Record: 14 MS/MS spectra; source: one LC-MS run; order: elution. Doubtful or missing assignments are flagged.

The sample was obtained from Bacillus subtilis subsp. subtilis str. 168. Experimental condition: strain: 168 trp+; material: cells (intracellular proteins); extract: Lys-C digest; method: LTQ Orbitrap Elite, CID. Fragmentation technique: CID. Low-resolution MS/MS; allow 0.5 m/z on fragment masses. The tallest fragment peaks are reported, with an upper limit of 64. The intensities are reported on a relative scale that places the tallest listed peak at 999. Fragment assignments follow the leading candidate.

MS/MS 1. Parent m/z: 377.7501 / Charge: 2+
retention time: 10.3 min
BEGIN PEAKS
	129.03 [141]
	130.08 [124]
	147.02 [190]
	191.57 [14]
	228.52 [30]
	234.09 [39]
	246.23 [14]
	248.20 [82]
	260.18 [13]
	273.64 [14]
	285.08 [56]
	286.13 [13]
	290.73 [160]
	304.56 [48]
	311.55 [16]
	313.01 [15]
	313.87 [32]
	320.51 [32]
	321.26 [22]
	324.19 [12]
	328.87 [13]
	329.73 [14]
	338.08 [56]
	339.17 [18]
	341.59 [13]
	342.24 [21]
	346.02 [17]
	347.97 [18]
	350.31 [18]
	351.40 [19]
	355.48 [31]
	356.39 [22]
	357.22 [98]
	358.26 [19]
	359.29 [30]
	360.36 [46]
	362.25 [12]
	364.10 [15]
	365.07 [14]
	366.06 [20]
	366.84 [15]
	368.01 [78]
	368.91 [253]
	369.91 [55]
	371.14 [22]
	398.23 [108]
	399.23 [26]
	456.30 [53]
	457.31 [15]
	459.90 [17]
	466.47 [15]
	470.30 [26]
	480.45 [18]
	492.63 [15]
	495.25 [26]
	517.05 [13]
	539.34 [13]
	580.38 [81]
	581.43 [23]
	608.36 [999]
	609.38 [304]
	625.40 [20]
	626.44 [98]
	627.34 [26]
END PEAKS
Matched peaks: 129.03 = b2 | 147.02 = y1 | 248.20 = b5 2+ | 285.08 = b3 | 313.87 = y5 2+ | 342.24 = y6 2+ | 357.22 = y3 | 358.26 = y3 M+1 | 368.91 = precursor-H2O 2+ | 398.23 = b4 | 399.23 = b4 M+1 | 470.30 = y4 | 495.25 = b5 | 580.38 = a6 | 608.36 = b6 | 609.38 = b6 M+1 | 626.44 = y5 | 627.34 = y5 M+1
Best match: AGRIPLK [0.99]
PTMs: none
Intensity explained: 66%
Source protein: Thiazole synthase (thiG, O31618)
Stretches of unproven order: none

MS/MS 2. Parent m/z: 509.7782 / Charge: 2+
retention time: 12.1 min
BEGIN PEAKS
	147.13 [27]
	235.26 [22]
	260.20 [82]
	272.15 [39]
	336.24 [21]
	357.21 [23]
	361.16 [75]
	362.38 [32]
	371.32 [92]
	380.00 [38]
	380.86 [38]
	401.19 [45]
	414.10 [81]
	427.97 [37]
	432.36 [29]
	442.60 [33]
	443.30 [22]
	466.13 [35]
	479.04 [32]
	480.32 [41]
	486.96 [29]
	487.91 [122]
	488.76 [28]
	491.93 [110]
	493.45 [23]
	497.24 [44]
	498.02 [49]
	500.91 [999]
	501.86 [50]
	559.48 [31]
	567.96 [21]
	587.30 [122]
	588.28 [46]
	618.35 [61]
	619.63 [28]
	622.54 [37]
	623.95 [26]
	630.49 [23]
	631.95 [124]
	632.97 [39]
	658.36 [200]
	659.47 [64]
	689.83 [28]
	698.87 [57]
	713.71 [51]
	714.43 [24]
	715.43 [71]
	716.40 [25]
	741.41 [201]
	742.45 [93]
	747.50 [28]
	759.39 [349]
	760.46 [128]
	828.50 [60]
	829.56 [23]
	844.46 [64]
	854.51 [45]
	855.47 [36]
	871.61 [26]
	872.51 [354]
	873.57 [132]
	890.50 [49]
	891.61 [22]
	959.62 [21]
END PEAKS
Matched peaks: 147.13 = y1 | 260.20 = y2 | 272.15 = b2 | 361.16 = y3 | 371.32 = b7-H2O 2+ | 401.19 = b3 | 432.36 = y4 | 500.91 = precursor-H2O 2+ | 587.30 = b5 | 588.28 = b5 M+1 | 618.35 = y6 | 658.36 = b6 | 659.47 = b6 M+1 | 741.41 = b7-H2O | 742.45 = b7-H2O M+1 | 747.50 = y7 | 759.39 = b7 | 760.46 = b7 M+1 | 854.51 = b8-H2O | 872.51 = b8 | 873.57 = b8 M+1
Best match: RDESVATLK [0.99]
PTMs: none
Intensity explained: 64%
Source protein: Hydroxymethylpyrimidine/phosphomethylpyrimidine kinase (thiD, O31620)
Stretches of unproven order: R1-D2, S4-V5

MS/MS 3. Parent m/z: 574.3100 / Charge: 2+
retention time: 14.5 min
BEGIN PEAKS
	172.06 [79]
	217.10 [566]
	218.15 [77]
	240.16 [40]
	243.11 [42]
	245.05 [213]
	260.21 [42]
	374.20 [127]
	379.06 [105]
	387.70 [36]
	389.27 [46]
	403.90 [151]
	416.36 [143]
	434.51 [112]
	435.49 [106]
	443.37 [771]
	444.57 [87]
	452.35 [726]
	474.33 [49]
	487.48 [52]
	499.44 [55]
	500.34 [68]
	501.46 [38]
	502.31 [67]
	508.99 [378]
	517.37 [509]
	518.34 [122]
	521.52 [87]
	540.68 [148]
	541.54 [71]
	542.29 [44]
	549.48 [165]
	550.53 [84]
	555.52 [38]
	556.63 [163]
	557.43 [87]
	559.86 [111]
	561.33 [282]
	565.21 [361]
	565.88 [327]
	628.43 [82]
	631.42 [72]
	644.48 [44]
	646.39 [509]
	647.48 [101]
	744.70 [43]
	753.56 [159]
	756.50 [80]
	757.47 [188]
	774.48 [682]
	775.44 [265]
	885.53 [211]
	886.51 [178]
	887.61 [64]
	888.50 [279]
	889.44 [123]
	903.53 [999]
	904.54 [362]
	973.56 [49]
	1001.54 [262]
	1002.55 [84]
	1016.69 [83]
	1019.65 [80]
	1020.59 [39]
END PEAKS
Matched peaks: 217.10 = a2 | 243.11 = y2-NH3 | 245.05 = b2 | 260.21 = y2 | 374.20 = b3 | 387.70 = y6 2+ | 416.36 = y3 | 452.35 = y7 2+ | 474.33 = a4 | 499.44 = y4-H2O | 500.34 = y4-NH3 | 502.31 = b4 | 508.99 = y8 2+ | 517.37 = y4 | 518.34 = y4 M+1 | 565.21 = precursor-H2O 2+ | 628.43 = y5-H2O | 631.42 = b5 | 646.39 = y5 | 647.48 = y5 M+1 | 756.50 = y6-H2O | 757.47 = y6-NH3 | 774.48 = y6 | 775.44 = y6 M+1 | 885.53 = y7-H2O | 888.50 = b7 | 889.44 = b7 M+1 | 903.53 = y7 | 904.54 = y7 M+1 | 973.56 = a8 | 1001.54 = b8 | 1002.55 = b8 M+1 | 1016.69 = y8
Best match: MIQ[+0.9840]QETRLK [0.98]
PTMs: deamidation on Q3
Intensity explained: 67%
Source protein: Large ribosomal subunit protein uL14 (rplN, P12875)
Stretches of unproven order: none

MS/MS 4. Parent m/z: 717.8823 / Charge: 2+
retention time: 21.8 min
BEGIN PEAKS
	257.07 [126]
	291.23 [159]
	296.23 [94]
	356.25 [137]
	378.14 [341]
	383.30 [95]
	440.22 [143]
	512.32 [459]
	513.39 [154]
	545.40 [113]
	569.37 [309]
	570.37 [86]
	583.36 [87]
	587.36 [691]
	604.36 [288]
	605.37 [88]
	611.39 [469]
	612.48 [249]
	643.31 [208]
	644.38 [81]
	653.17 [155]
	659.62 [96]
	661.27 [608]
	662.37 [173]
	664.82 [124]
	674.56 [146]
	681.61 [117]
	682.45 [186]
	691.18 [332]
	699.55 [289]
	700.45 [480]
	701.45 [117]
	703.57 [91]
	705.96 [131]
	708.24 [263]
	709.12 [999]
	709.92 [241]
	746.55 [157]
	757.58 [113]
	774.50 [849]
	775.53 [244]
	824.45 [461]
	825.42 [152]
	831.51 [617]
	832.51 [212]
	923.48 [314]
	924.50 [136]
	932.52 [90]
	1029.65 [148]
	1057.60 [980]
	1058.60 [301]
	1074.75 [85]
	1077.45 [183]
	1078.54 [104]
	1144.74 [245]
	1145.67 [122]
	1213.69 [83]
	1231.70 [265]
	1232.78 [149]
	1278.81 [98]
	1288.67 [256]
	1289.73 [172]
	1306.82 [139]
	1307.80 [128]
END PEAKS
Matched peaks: 291.23 = y3 | 378.14 = y4 | 383.30 = b3 | 512.32 = b4 | 513.39 = b4 M+1 | 583.36 = y11 2+ or a5 | 604.36 = y6 | 605.37 = y6 M+1 | 611.39 = b5 | 612.48 = b5 M+1 | 643.31 = y7-H2O | 644.38 = y7-H2O M+1 | 661.27 = y7 | 662.37 = y7 M+1 | 709.12 = precursor-H2O 2+ | 774.50 = b6 | 775.53 = b6 M+1 | 824.45 = y8 | 825.42 = y8 M+1 | 831.51 = b7 | 832.51 = b7 M+1 | 923.48 = y9 | 924.50 = y9 M+1 | 1029.65 = a9 | 1057.60 = b9 | 1058.60 = b9 M+1 | 1144.74 = b10 | 1145.67 = b10 M+1 | 1213.69 = b11-H2O | 1231.70 = b11 | 1232.78 = b11 M+1 | 1278.81 = y12 | 1288.67 = b12 | 1289.73 = b12 M+1
Best match: RIIEVYGPESSGK [0.99]
PTMs: none
Intensity explained: 65%
Source protein: Protein RecA (recA, P16971)
Stretches of unproven order: P8-E9

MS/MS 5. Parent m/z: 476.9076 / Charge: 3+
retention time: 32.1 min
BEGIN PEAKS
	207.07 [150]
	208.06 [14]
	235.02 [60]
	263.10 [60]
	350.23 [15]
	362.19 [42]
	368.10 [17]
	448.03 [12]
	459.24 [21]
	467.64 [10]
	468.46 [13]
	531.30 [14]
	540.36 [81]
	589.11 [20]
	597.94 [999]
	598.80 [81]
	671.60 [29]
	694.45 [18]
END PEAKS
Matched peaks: 207.07 = a2 | 235.02 = b2 | 540.36 = y10 2+ | 597.94 = y11 2+ | 671.60 = y12 2+ | 694.45 = y6
Best match: SFDGRGN[+0.9840]YTLGIK [0.80]

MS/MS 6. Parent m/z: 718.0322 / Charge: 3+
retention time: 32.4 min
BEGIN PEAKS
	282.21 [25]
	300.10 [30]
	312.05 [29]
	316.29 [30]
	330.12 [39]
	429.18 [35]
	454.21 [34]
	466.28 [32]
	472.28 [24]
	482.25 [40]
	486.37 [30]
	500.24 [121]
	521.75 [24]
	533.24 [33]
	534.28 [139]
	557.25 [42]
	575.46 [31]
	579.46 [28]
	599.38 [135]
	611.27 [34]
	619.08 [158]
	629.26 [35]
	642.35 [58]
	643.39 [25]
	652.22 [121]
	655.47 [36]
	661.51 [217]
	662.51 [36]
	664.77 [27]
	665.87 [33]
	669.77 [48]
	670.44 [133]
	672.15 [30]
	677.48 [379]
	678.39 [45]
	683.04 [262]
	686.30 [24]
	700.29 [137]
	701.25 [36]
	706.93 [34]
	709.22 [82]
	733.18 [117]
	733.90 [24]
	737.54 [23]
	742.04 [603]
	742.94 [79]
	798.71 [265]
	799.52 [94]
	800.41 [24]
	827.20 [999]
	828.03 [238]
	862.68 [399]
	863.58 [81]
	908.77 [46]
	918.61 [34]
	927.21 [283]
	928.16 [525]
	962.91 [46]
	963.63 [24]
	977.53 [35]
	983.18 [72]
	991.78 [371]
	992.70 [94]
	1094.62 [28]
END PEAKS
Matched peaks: 282.21 = b3-H2O | 300.10 = b3 | 429.18 = b4 | 482.25 = b5-H2O | 500.24 = b5 | 557.25 = b6 | 579.46 = y9 2+ | 661.51 = y17 3+ | 670.44 = b7 | 677.48 = y11 2+ | 733.18 = y12-H2O 2+ | 742.04 = y12 2+ | 798.71 = y13 2+ | 827.20 = y14 2+ | 862.68 = y15 2+ | 927.21 = y16 2+ | 991.78 = y17 2+
Best match: AVEEAGIEPVDRPEIDVE[+57.0215]K [0.30]; AVEEAGIEPVDRPEID[+57.0215]VEK [0.20]; AVEEAGIEPVDRPE[+57.0215]IDVEK [0.15]; AVEEAGIEPVD[+57.0215]RPEIDVEK [0.05]

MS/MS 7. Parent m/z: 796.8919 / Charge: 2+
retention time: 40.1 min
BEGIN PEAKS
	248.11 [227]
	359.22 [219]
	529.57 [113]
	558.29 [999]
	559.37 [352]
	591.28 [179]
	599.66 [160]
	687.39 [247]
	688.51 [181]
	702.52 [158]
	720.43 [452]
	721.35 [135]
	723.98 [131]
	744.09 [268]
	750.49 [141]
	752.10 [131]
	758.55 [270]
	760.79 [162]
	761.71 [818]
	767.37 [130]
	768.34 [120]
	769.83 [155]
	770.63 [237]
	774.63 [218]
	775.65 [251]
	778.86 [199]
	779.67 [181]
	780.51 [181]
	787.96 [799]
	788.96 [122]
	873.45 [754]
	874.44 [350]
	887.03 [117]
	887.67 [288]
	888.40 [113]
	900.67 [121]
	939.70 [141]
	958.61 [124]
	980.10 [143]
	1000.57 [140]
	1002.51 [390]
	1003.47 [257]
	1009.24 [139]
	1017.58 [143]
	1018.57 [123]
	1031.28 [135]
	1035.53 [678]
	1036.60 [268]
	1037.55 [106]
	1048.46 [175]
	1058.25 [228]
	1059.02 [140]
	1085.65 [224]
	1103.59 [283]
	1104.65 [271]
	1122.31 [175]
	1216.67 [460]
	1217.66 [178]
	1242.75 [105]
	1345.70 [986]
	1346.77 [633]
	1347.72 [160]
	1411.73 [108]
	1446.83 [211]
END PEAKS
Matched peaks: 248.11 = y2 | 359.22 = y3-H2O | 558.29 = b4 | 559.37 = b4 M+1 | 591.28 = y5 | 687.39 = b5 | 720.43 = y6 | 721.35 = y6 M+1 | 758.55 = b6 | 787.96 = precursor-H2O 2+ | 873.45 = b7 | 874.44 = b7 M+1 | 1002.51 = b8 | 1003.47 = b8 M+1 | 1035.53 = y9 | 1036.60 = y9 M+1 | 1103.59 = b9 | 1216.67 = b10 | 1217.66 = b10 M+1 | 1345.70 = b11 | 1346.77 = b11 M+1 | 1446.83 = b12
Best match: [+26.0157]-RLFDEADETLETK [0.70]

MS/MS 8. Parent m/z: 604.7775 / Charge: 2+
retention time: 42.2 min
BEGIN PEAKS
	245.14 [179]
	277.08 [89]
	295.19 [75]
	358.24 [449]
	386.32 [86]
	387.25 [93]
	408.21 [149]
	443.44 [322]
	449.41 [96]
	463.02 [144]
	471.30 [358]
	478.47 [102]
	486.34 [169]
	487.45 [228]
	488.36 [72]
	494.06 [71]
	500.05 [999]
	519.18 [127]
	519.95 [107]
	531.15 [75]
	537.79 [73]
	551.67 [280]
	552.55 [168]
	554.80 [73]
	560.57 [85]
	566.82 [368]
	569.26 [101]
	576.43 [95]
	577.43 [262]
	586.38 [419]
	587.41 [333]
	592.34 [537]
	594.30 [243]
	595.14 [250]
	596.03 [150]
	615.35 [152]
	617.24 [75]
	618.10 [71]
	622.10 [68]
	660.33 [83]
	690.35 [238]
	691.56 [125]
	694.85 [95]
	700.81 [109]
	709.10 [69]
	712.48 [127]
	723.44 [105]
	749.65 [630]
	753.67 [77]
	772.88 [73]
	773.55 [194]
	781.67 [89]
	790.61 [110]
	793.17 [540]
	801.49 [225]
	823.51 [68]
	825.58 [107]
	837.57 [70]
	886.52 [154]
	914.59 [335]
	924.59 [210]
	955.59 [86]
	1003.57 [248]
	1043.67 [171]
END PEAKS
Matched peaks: 295.19 = y2 | 408.21 = y3 | 486.34 = b4 | 594.30 = y4 | 615.35 = b5 | 723.44 = y5 | 801.49 = b6 | 886.52 = a7 | 914.59 = b7 | 1043.67 = b8
Best match: DKLEEWIEM[+15.9949] [0.70]

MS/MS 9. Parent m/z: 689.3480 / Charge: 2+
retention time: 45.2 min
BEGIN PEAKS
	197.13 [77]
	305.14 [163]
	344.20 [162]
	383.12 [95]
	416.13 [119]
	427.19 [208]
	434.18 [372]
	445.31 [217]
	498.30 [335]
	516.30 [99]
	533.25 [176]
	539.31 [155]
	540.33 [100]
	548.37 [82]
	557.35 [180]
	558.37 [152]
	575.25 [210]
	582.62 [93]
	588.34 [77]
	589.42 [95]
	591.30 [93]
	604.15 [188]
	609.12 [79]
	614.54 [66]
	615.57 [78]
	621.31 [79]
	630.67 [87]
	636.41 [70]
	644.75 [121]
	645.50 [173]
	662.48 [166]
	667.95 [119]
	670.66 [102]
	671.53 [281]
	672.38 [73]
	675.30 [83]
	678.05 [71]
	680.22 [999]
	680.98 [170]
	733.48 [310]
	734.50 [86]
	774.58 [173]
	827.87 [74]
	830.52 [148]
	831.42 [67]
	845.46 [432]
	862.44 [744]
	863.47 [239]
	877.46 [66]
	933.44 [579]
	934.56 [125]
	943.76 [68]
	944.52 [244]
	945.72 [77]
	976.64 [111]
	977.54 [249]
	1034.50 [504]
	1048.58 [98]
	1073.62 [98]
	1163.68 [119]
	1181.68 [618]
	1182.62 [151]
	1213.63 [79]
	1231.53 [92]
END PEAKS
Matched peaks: 197.13 = b2 | 305.14 = y3 | 344.20 = b3 | 427.19 = b4-H2O | 434.18 = y4 | 445.31 = b4 | 498.30 = b5-H2O | 516.30 = b5 | 533.25 = y5 | 591.30 = y11 2+ | 604.15 = y6 | 645.50 = b6 | 680.22 = precursor-H2O 2+ | 733.48 = y7 | 734.50 = y7 M+1 | 774.58 = b7 | 845.46 = b8 | 862.44 = y8 | 863.47 = y8 M+1 | 933.44 = y9 | 934.56 = y9 M+1 | 944.52 = b9 | 945.72 = b9 M+1 | 1034.50 = y10 | 1073.62 = b10 | 1163.68 = y11-H2O | 1181.68 = y11 | 1182.62 = y11 M+1 | 1213.63 = b12-H2O | 1231.53 = b12
Best match: [+26.0157]-VAFTAEEAVESAK [0.85]
PTMs: an acetaldehyde adduct on the N-terminus
Intensity explained: 67%
Source protein: Succinate--CoA ligase [ADP-forming] subunit beta (sucC, P80886)
Stretches of unproven order: V1-A2, S11-A12

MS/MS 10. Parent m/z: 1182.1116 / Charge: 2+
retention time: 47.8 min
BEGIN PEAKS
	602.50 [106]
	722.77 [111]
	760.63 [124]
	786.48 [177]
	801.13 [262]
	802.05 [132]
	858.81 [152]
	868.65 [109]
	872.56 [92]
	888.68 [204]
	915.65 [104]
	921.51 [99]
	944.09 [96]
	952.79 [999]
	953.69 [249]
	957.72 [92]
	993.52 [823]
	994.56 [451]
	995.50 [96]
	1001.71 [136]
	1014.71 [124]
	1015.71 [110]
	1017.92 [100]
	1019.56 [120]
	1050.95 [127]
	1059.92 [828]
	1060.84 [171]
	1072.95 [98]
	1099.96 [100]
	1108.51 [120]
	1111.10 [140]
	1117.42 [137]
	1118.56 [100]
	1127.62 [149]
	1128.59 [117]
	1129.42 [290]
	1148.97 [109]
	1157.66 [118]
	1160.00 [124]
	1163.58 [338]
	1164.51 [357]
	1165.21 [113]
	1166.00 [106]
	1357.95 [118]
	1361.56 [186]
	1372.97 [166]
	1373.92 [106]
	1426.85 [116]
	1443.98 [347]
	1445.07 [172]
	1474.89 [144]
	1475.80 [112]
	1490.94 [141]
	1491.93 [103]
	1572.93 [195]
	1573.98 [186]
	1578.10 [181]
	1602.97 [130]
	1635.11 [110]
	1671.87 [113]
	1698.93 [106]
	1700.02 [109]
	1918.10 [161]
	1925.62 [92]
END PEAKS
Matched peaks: 602.50 = y6 | 722.77 = y16 2+ | 760.63 = y8 | 888.68 = y10 | 952.79 = y20 2+ | 1001.71 = y11 | 1019.56 = a10 | 1059.92 = y22 2+ | 1117.42 = y23 2+ | 1157.66 = y12 | 1361.56 = b13 | 1372.97 = y15 | 1373.92 = y15 M+1 | 1426.85 = y16-NH3 | 1443.98 = y16 | 1445.07 = y16 M+1 | 1474.89 = b14 | 1475.80 = b14 M+1 | 1572.93 = y17 | 1573.98 = y17 M+1 | 1602.97 = b16 | 1671.87 = b17-H2O or y18
Best match: EDVDTMVEAGASRIGASAGVSIVK at M+1 [0.90]
PTMs: none
Intensity explained: 41%
Source protein: Deoxyribose-phosphate aldolase (deoC, P39121)
Stretches of unproven order: V3-D4, T5-V7, G10-S12, G15-A16, S17-A18, G19-K24

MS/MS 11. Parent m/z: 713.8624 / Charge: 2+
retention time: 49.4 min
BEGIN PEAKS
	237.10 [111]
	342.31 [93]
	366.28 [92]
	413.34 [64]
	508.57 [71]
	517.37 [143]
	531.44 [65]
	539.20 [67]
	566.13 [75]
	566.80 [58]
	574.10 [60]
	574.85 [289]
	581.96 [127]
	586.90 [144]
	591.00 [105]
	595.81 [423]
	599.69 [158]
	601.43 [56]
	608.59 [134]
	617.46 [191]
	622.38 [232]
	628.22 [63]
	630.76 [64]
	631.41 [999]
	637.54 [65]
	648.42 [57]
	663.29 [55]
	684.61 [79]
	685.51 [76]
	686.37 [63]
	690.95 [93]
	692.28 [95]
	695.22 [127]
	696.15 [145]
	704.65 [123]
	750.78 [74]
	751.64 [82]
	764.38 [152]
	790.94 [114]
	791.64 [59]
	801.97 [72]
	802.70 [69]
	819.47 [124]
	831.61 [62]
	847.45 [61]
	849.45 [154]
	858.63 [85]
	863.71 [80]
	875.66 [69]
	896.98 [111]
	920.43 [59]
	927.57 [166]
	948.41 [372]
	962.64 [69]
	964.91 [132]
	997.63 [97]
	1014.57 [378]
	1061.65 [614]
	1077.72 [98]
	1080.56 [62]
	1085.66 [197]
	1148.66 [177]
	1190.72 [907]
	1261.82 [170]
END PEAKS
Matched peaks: 237.10 = y2 | 342.31 = b3 | 366.28 = y3 | 413.34 = b4 | 591.00 = y10-H2O 2+ | 595.81 = b10 2+ | 608.59 = y5 | 631.41 = b11 2+ | 648.42 = y11-H2O 2+ | 663.29 = b6 | 764.38 = y6 | 791.64 = a7 | 802.70 = b7-NH3 | 819.47 = b7 | 927.57 = y7 | 948.41 = b8 | 997.63 = y8-NH3 | 1014.57 = y8 | 1061.65 = b9 | 1085.66 = y9 | 1190.72 = b10 | 1261.82 = b11
Best match: LDLASYRELEAF [0.99]
PTMs: none
Intensity explained: 56%
Source protein: ATP synthase subunit alpha (atpA, P37808)
Stretches of unproven order: L1-L3

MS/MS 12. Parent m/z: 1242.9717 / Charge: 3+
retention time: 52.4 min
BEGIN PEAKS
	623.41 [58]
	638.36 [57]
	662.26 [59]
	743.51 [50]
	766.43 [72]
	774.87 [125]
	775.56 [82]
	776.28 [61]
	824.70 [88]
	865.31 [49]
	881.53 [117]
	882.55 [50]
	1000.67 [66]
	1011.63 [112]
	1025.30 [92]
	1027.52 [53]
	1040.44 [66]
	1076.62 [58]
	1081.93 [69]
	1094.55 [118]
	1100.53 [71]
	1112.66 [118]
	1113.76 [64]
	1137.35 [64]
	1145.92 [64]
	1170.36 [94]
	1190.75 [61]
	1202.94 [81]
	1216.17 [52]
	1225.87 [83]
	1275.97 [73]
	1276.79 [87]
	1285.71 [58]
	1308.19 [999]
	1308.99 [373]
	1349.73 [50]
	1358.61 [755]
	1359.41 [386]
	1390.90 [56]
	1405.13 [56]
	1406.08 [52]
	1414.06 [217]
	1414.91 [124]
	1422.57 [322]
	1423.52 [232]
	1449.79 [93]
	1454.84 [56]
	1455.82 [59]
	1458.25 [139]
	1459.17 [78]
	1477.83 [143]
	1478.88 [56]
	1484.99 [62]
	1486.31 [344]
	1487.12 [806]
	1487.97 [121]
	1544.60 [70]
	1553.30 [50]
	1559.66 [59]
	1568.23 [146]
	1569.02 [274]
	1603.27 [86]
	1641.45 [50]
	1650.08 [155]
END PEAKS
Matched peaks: 623.41 = y5 | 774.87 = y13 2+ | 824.70 = y14 2+ | 865.31 = b8-H2O | 881.53 = y15 2+ | 1011.63 = b9 | 1025.30 = y18 2+ | 1094.55 = b10-H2O or y29-H2O 3+ | 1112.66 = b10 | 1113.76 = b10 M+1 | 1202.94 = y21 2+ or b22 2+ | 1308.19 = y23 2+ | 1349.73 = y24-H2O 2+ | 1358.61 = y24 2+ | 1422.57 = y25 2+ | 1458.25 = y26 2+ | 1477.83 = y27-H2O 2+ | 1487.12 = y27 2+ | 1568.23 = y28 2+ | 1603.27 = b29 2+ | 1650.08 = y29 2+
Best match: VTVEYYGAQTPLNQ[+0.9840]LSSINVPEARM[+15.9949]LVITPYDK [0.35]; VTVEYYGAQTPLNQLSSIN[+0.9840]VPEARM[+15.9949]LVITPYDK [0.30]; VTVEYYGAQTPLN[+0.9840]QLSSINVPEARM[+15.9949]LVITPYDK [0.25]
Source protein: Ribosome-recycling factor (frr, P81101)

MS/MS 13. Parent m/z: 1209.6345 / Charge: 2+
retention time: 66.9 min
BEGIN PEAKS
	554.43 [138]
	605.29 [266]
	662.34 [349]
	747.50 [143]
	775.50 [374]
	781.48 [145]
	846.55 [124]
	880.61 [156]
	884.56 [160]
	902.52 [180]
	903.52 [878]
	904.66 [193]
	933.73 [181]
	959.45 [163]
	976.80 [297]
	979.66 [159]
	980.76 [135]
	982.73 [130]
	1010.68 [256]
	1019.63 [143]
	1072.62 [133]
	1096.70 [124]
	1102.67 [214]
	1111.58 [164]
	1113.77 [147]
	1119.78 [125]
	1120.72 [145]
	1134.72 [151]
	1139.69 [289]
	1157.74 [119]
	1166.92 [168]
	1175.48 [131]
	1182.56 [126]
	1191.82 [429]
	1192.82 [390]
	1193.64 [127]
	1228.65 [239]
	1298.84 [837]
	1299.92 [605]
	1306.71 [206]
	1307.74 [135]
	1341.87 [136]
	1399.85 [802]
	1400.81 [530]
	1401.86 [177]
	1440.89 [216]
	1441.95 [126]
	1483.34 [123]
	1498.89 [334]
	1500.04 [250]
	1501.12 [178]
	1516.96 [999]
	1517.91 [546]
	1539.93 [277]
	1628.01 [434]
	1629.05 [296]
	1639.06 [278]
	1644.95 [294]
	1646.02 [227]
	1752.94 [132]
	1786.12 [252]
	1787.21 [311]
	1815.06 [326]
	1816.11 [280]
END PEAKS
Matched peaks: 605.29 = a6 | 846.55 = y8 | 902.52 = b9-H2O | 903.52 = b9-NH3 | 904.66 = b9-NH3 M+1 | 1019.63 = b10 | 1072.62 = y10 | 1102.67 = b11-H2O | 1120.72 = b11 | 1298.84 = y12 | 1299.92 = y12 M+1 | 1399.85 = y13 | 1400.81 = y13 M+1 | 1498.89 = y14 | 1500.04 = y14 M+1 | 1628.01 = y15 | 1629.05 = y15 M+1 | 1786.12 = y17 | 1787.21 = y17 M+1 | 1815.06 = b17 | 1816.11 = b17 M+1
Best match: LN[+0.9840]GFAEGTEVTPELLLETGVISK [0.80]

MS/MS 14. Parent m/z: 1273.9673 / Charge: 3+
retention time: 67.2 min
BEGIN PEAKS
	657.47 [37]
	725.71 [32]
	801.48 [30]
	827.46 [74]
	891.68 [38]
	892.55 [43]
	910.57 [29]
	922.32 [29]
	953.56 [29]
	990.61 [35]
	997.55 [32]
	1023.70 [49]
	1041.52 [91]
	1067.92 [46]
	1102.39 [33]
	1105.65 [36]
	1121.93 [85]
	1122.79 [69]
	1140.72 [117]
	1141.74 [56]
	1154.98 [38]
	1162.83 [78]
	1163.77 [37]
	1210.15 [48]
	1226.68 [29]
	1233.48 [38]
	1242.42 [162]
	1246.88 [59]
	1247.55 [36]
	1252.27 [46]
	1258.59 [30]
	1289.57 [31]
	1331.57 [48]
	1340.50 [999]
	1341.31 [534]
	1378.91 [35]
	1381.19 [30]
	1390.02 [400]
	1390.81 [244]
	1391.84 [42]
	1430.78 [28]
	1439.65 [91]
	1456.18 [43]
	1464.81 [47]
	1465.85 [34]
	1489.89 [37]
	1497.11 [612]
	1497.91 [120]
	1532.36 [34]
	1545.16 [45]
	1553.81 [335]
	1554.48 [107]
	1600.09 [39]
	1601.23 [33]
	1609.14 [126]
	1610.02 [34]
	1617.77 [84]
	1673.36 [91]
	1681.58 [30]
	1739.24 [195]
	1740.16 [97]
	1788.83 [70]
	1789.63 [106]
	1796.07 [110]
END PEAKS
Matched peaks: 657.47 = y5 | 827.46 = b7 | 891.68 = y7 | 990.61 = y8 | 1041.52 = b9 | 1121.93 = y29 3+ | 1140.72 = b10 | 1162.83 = y10 | 1163.77 = y10 M+1 | 1242.42 = y21 2+ | 1340.50 = y23 2+ | 1390.02 = y24 2+ | 1439.65 = y25 2+ | 1489.89 = y13 | 1497.11 = y26 2+ | 1553.81 = y27 2+ | 1617.77 = y28 2+ | 1739.24 = y30 2+ | 1796.07 = y31 2+
Best match: TQIDQQIDVVPVSDFTQ[+0.9840]YDHVLDTAVSFNWIPK [0.55]; TQIDQQIDVVPVSDFTQYDHVLDTAVSFN[+0.9840]WIPK [0.15]